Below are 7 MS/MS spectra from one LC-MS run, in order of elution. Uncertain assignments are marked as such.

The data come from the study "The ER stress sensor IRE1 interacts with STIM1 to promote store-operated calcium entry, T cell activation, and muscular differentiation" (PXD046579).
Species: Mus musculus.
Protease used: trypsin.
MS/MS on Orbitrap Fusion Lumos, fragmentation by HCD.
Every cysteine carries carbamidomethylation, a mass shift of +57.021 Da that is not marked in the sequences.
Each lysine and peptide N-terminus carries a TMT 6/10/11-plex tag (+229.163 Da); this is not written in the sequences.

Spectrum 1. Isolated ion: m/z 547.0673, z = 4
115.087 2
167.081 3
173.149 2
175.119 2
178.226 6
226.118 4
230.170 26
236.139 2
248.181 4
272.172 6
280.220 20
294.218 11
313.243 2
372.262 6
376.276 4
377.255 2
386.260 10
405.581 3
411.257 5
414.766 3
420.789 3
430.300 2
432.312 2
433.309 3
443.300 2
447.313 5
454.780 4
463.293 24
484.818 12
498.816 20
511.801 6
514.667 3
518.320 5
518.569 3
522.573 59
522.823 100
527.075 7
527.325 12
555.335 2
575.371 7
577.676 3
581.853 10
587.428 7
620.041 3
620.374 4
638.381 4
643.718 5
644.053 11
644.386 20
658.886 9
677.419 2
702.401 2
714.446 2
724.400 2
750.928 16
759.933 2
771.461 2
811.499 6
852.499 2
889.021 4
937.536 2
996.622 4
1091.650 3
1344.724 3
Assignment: KPSPQPS(ph)PPRQAK, very high, 99%
Monoisotopic mass: 2184.2389 Da
Measured neutral mass: 2184.240 Da
Matched peaks:
m/z 230.170: tag ion
m/z 294.218: b1²⁺
m/z 376.276: y1
m/z 377.255: b3-H2O²⁺
m/z 386.260: b3²⁺
m/z 414.766: y5²⁺
m/z 447.313: y2
m/z 454.780: y6-NH3²⁺
m/z 463.293: y6²⁺
m/z 498.816: b5²⁺
m/z 522.573: precursor-H3PO4⁴⁺
m/z 522.823: precursor-H3PO4⁴⁺+i
m/z 575.371: y3
m/z 581.853: b7-H3PO4²⁺
m/z 587.428: b1
m/z 658.886: y10-H3PO4²⁺
m/z 702.401: y11-H3PO4²⁺
m/z 714.446: y4-NH3
m/z 750.928: y12-H3PO4²⁺
m/z 811.499: y5-NH3
m/z 996.622: b5
m/z 1091.650: y8-H3PO4

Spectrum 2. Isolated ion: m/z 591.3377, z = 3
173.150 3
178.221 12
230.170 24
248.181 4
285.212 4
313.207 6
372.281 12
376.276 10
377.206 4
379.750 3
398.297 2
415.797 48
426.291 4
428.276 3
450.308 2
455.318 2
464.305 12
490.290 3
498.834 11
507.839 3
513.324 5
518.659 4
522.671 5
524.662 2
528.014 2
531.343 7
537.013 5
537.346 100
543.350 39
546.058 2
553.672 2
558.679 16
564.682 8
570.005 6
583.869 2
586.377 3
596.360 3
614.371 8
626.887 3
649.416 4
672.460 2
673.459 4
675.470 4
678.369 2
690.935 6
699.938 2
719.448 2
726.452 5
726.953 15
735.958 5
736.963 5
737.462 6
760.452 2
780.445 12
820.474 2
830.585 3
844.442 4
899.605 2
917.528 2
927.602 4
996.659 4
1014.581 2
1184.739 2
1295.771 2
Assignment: M(ox)ISTPS(ph)PKK, very high, 99%
Monoisotopic mass: 1770.9923 Da
Measured neutral mass: 1770.991 Da
Matched peaks:
m/z 230.170: tag ion
m/z 376.276: y1
m/z 377.206: b1
m/z 415.797: y3²⁺
m/z 426.291: b2-CH4SO
m/z 450.308: y4-H3PO4²⁺
m/z 490.290: b2
m/z 498.834: y5-H3PO4²⁺
m/z 513.324: b3-CH4SO
m/z 558.679: precursor-H3PO4³⁺
m/z 570.005: precursor-CH4SO³⁺
m/z 614.371: b4-CH4SO
m/z 649.416: y8-H3PO4²⁺
m/z 678.369: b4
m/z 830.585: y3
m/z 844.442: b6-H3PO4
m/z 899.605: y4-H3PO4
m/z 996.659: y5-H3PO4
m/z 1184.739: y7-H3PO4

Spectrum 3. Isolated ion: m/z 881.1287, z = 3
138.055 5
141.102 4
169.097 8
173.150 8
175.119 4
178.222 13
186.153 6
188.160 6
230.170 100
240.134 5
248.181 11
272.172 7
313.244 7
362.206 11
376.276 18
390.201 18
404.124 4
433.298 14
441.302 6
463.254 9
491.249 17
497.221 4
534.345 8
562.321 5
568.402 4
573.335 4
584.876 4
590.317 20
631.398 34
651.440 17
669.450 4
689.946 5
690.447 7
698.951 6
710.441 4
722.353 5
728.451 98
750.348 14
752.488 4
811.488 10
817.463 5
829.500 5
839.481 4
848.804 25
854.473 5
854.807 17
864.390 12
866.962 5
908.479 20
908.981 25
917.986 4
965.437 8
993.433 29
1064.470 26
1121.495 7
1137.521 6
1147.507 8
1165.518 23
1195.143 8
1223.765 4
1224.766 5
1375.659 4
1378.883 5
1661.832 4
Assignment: CTVCNEATPIKT(ph)PPTGK, very high, 99%
Monoisotopic mass: 2640.3625 Da
Measured neutral mass: 2640.364 Da
Matched peaks:
m/z 230.170: tag ion
m/z 362.206: a1
m/z 376.276: y1
m/z 390.201: b1
m/z 404.124: internal CNE
m/z 433.298: y2
m/z 463.254: a2
m/z 491.249: b2
m/z 534.345: y3
m/z 562.321: a3
m/z 568.402: internal PIK
m/z 584.876: y7-H3PO4²⁺
m/z 590.317: b3
m/z 631.398: y4
m/z 669.450: internal TPIK
m/z 689.946: y9-H3PO4²⁺
m/z 690.447: y9-H3PO4²⁺+i
m/z 710.441: y5-H2O
m/z 722.353: a4
m/z 728.451: y5
m/z 750.348: b4
m/z 811.488: y6-H3PO4
m/z 864.390: b5
m/z 866.962: b11²⁺
m/z 908.479: b12-H3PO4²⁺
m/z 908.981: b12-H3PO4²⁺+i
m/z 965.437: a6
m/z 993.433: b6
m/z 1064.470: b7
m/z 1137.521: a8
m/z 1147.507: b8-H2O
m/z 1165.518: b8
m/z 1375.659: b10
m/z 1378.883: y9-H3PO4

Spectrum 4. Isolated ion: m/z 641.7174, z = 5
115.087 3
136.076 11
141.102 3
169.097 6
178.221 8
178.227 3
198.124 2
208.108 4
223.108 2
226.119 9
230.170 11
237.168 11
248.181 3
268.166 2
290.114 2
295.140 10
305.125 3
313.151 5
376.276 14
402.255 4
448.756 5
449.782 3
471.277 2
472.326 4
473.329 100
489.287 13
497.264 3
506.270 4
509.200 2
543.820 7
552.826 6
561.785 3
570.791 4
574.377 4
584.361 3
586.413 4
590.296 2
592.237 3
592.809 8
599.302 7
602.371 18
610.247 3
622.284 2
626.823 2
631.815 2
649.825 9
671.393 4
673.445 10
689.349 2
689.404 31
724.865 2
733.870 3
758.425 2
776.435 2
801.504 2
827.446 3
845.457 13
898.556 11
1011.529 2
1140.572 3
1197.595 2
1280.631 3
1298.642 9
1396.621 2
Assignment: TASISSS(ph)PSEGTPAVGSYGCTPQSLPK, moderate, 80%; alternatively TASISSSPSEGT(ph)PAVGSYGCTPQSLPK, very low, 5%
Measured neutral mass: 3203.551 Da
Matched peaks, taking the likeliest candidate:
m/z 136.076: immonium Y
m/z 141.102: internal PA-CO
m/z 169.097: internal PA
m/z 198.124: internal PQ-CO
m/z 226.119: internal PQ
m/z 230.170: tag ion
m/z 237.168: y2²⁺
m/z 268.166: internal PAV
m/z 295.140: internal PQS-H2O
m/z 313.151: internal PQS
m/z 376.276: y1
m/z 402.255: b2
m/z 449.782: y6²⁺
m/z 471.277: b3-H2O
m/z 473.329: y2
m/z 489.287: b3
m/z 574.377: a4
m/z 584.361: b4-H2O
m/z 586.413: y3
m/z 602.371: b4
m/z 671.393: b5-H2O
m/z 673.445: y4
m/z 689.404: b5
m/z 758.425: b6-H2O
m/z 776.435: b6
m/z 801.504: y5
m/z 845.457: b7-H3PO4
m/z 898.556: y6
m/z 1396.621: b12-H2O

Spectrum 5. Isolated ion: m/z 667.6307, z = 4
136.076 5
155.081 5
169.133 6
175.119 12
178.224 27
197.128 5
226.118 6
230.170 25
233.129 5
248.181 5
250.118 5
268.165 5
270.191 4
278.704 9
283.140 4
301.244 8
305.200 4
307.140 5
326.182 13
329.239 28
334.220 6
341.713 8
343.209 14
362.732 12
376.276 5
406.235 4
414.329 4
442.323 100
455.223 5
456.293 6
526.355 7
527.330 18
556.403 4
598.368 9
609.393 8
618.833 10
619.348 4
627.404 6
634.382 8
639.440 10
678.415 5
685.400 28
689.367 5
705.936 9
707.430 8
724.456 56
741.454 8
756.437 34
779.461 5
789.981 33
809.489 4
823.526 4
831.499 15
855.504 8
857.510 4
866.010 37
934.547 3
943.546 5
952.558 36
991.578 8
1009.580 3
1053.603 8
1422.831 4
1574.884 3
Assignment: VLPQGPST(ph)PAKTPVASAALPAR, high, 95%
Monoisotopic mass: 2666.4926 Da
Measured neutral mass: 2666.494 Da
Matched peaks:
m/z 155.081: internal GP
m/z 169.133: internal PV-CO
m/z 175.119: y1
m/z 197.128: internal PV
m/z 226.118: internal PQ
m/z 230.170: tag ion
m/z 268.165: internal PVA
m/z 283.140: internal PQG
m/z 301.244: a1
m/z 326.182: y3-NH3
m/z 329.239: b1
m/z 343.209: y3
m/z 414.329: a2
m/z 442.323: b2
m/z 456.293: y4
m/z 526.355: internal PAK
m/z 527.330: y5
m/z 598.368: y6
m/z 627.404: internal PAKT
m/z 685.400: y7
m/z 705.936: y12²⁺
m/z 707.430: b5-NH3
m/z 724.456: b5
m/z 741.454: y13²⁺
m/z 756.437: y8
m/z 789.981: y14²⁺
m/z 809.489: b12-H3PO4²⁺
m/z 823.526: internal PAKTPV
m/z 831.499: y15-H3PO4²⁺
m/z 855.504: y9
m/z 934.547: y10-H2O
m/z 952.558: y10
m/z 991.578: b8-H3PO4
m/z 1053.603: y11

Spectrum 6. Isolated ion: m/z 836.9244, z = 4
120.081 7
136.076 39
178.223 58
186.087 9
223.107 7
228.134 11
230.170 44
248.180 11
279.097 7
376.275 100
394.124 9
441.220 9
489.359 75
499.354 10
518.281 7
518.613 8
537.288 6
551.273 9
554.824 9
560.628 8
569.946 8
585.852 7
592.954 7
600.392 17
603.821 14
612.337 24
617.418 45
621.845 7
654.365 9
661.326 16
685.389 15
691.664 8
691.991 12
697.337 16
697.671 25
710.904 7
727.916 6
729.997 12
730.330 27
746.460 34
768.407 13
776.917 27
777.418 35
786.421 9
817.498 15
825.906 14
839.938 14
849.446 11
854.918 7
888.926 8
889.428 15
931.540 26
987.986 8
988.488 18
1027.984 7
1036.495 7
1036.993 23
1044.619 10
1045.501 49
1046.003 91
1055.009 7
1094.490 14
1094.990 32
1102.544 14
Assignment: LRPSRS(ph)AEDLTDGSYDDILNAEQLK, low, 55%; alternatively LRPS(ph)RSAEDLTDGSYDDILNAEQLK, low, 45%
Measured neutral mass: 3343.668 Da
Matched peaks, taking the likeliest candidate:
m/z 136.076: immonium Y
m/z 186.087: internal NA
m/z 228.134: internal LN
m/z 230.170: tag ion
m/z 279.097: internal YD
m/z 376.275: y1
m/z 394.124: internal YDD
m/z 441.220: b9³⁺
m/z 489.359: y2
m/z 499.354: b2
m/z 554.824: b8-H3PO4²⁺
m/z 569.946: b13³⁺
m/z 600.392: y3-NH3
m/z 612.337: b9-H3PO4²⁺
m/z 617.418: y3
m/z 661.326: b9²⁺
m/z 729.997: b17³⁺
m/z 730.330: b17³⁺+i
m/z 746.460: y4
m/z 776.917: b12-H3PO4²⁺
m/z 777.418: b12-H3PO4²⁺+i
m/z 817.498: y5
m/z 825.906: b12²⁺
m/z 888.926: b14-H2O²⁺
m/z 889.428: b14-H2O²⁺+i
m/z 931.540: y6
m/z 987.986: b16-H3PO4²⁺
m/z 988.488: b16-H3PO4²⁺+i
m/z 1044.619: y7
m/z 1045.501: b17-H3PO4²⁺
m/z 1046.003: b17-H3PO4²⁺+i
m/z 1094.490: b17²⁺
m/z 1094.990: b17²⁺+i

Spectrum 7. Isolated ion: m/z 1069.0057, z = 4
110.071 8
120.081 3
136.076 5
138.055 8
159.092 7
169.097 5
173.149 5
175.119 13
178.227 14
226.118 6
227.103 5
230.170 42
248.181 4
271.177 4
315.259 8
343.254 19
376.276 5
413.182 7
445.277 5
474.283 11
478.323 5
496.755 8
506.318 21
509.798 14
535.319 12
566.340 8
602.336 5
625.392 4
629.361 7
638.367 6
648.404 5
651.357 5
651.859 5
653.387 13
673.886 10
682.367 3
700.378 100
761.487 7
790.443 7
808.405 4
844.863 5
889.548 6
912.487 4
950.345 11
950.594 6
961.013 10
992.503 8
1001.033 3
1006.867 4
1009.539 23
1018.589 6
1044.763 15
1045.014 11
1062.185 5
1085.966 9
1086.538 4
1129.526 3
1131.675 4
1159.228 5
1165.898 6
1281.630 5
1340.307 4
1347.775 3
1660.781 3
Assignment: LYFHSDTCLPLRPQEMEVDS(ph)EDEKDPEWLR, low, 50%; alternatively LYFHSDT(ph)CLPLRPQEMEVDSEDEKDPEWLR, low, 40%
Measured neutral mass: 4271.994 Da
Matched peaks, taking the likeliest candidate:
m/z 110.071: immonium H
m/z 120.081: immonium F
m/z 136.076: immonium Y
m/z 159.092: immonium W
m/z 175.119: y1
m/z 226.118: internal PQ
m/z 227.103: internal PE
m/z 230.170: tag ion
m/z 271.177: y2-NH3
m/z 315.259: a1
m/z 343.254: b1
m/z 413.182: internal PEW
m/z 474.283: y3
m/z 478.323: a2
m/z 496.755: b6²⁺
m/z 506.318: b2
m/z 602.336: internal DEK
m/z 625.392: a3
m/z 651.357: y8²⁺
m/z 651.859: y8²⁺+i
m/z 653.387: b3
m/z 682.367: y5-H2O
m/z 700.378: y5
m/z 790.443: b4
m/z 992.503: b6